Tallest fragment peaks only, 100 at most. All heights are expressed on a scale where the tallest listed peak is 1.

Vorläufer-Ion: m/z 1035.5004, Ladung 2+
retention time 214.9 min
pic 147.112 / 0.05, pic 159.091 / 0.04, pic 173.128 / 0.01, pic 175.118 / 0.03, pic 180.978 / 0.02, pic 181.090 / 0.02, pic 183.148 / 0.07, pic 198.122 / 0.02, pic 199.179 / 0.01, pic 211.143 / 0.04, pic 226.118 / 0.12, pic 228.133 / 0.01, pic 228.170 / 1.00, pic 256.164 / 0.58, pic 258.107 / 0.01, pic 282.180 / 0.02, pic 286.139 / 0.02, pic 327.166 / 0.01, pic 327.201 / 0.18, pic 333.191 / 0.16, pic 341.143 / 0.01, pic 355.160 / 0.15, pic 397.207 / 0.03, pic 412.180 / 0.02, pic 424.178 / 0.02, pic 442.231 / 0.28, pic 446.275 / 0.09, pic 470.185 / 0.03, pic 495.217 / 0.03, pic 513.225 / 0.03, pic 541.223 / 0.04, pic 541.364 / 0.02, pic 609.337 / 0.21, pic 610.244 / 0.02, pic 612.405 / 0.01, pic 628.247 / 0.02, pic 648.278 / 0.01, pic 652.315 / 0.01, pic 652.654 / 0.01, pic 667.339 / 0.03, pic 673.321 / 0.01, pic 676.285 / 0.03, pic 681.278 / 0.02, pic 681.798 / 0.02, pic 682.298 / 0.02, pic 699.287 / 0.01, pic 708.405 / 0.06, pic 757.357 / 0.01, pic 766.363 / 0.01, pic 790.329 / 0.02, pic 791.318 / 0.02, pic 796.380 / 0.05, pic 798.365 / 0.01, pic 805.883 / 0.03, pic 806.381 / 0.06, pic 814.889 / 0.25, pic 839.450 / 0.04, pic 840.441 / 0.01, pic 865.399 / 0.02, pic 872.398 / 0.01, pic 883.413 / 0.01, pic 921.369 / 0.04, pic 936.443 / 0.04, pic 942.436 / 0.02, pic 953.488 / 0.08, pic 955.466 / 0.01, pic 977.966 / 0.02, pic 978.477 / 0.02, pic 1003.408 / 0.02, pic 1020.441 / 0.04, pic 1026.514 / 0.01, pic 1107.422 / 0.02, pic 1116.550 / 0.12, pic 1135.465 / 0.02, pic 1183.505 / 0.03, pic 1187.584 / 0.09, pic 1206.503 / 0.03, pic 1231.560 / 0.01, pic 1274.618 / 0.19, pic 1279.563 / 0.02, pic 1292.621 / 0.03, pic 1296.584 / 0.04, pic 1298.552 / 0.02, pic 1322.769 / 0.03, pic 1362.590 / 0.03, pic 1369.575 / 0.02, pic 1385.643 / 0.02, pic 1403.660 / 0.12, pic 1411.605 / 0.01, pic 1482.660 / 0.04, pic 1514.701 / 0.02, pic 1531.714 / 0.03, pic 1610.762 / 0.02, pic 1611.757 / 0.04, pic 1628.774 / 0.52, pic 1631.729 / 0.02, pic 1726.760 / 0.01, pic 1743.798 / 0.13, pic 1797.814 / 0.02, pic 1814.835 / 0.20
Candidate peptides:
1) (cam)-VVADPQESAYNMVYLWK (weak, 55%)
2) none of these (weak, 45%)
Marked peaks: 147.112 (y1+), 159.091 (imm W), 198.122 (int PQ-CO), 226.118 (int PQ), 228.170 (a2+), 256.164 (b2+), 258.107 (int QE), 286.139 (int VAD), 327.201 (b3+), 333.191 (y2+), 341.143 (int DPQ), 355.160 (int PQE), 412.180 (int ADPQ), 442.231 (b4+), 446.275 (y3+), 470.185 (int DPQE), 513.225 (int PQESA), 609.337 (y4+), 667.339 (b6+), 708.405 (y5+), 757.357 (y12-H2O++), 766.363 (y12++), 796.380 (b7+), 805.883 (y13-H2O++), 806.381 (y13-NH3++), 814.889 (y13++), 839.450 (y6+), 865.399 (b8-H2O+), 872.398 (y14++), 883.413 (b8+), 936.443 (b9-H2O+), 953.488 (y7+), 1116.550 (y8+), 1187.584 (y9+), 1231.560 (b11+), 1274.618 (y10+), 1362.590 (b12+), 1385.643 (y11-H2O+), 1403.660 (y11+), 1514.701 (y12-NH3+), 1531.714 (y12+), 1610.762 (y13-H2O+), 1611.757 (y13-NH3+), 1628.774 (y13+), 1726.760 (y14-NH3+), 1743.798 (y14+), 1797.814 (y15-NH3+), 1814.835 (y15+)

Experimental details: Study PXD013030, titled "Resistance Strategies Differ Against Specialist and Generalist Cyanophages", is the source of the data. Experimental condition: organism: Synechococcus; treatment: cyanophage infection. Protease for the digest: trypsin. Setup: Q Exactive, HCD.